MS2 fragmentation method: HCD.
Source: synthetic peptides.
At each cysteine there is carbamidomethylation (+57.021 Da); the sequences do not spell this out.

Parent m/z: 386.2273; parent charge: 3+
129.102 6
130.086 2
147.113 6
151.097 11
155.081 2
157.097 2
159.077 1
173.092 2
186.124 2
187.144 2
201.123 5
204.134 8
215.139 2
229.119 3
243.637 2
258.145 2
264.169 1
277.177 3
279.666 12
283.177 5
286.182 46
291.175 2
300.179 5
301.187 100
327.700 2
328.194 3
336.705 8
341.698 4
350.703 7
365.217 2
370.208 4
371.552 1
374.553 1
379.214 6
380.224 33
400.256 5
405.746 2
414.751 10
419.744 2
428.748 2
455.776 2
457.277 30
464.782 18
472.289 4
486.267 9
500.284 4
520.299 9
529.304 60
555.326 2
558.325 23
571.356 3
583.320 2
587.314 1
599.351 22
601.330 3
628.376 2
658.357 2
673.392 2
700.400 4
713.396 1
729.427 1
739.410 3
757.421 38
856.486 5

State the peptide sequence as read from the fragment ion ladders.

A neutral mass of 1155.660 Da follows from the precursor at m/z 386.2273 with charge 3+.

From a start of water plus a proton (19.018), the y ions read from the C-terminal end:
y1 147.113: +128.095 = K
y2 204.134: +57.021 = G
y3 301.187: +97.053 = P
y4 400.256: +99.069 = V
y5 457.277: +57.021 = G
y6 558.325: +101.048 = T
From the final y ion to the whole peptide (MH+): 598.34 = residues left unassigned

For the b series, read from the N-terminus and start from a proton (1.007):
b2 229.119: +228.112 = a gap, perhaps D + L/I, or E + V, or M + P
b4 486.267: +257.148 = a gap, perhaps E + K, or R + T
b5 599.351: +113.084 = L/I
b6 700.400: +101.049 = T
b7 757.421: +57.021 = G
b8 856.486: +99.065 = V
From the final b ion to the full peptide (MH+, water subtracted): 282.17 = residues left unassigned

That gives [228.112 Da][257.148 Da]LTGVPGK; these steps do not settle the rest. L is written for L/I.

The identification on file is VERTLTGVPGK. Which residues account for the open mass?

VE accounts for the 228.112 gap (calc. 228.111).
RT accounts for the 257.148 gap (calc. 257.149).
Whole peptide: calculated 1155.661 Da, measured 1155.660.

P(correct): 99%
Peak identities: y1-H2O at 129.10; y1-NH3 at 130.09; y1 at 147.11; y3(2+) at 151.10; int PG at 155.08; int GV at 157.10; int TG at 159.08; y2-H2O at 186.12; int TL-CO at 187.14; a2 at 201.12; y2 at 204.13; int TL at 215.14; b2 at 229.12; b4(2+) at 243.64; int TGV at 258.15; y6(2+) at 279.67; y3-H2O at 283.18; b5-H2O(2+) at 291.18; b5(2+) at 300.18; y3 at 301.19; b6-H2O(2+) at 341.70; b6(2+) at 350.70; b7-H2O(2+) at 370.21; b7(2+) at 379.21; prec-H2O(3+) at 380.22; y4 at 400.26; b8-H2O(2+) at 419.74; b8(2+) at 428.75; y9-H2O(2+) at 455.78; y5 at 457.28; y9(2+) at 464.78; int RTLT at 472.29; b4 at 486.27; int ERTL at 500.28; y10-H2O(2+) at 520.30; y10(2+) at 529.30; y6 at 558.33; a5 at 571.36; b5 at 599.35; b6 at 700.40; a7 at 729.43; b7-H2O at 739.41; b7 at 757.42; b8 at 856.49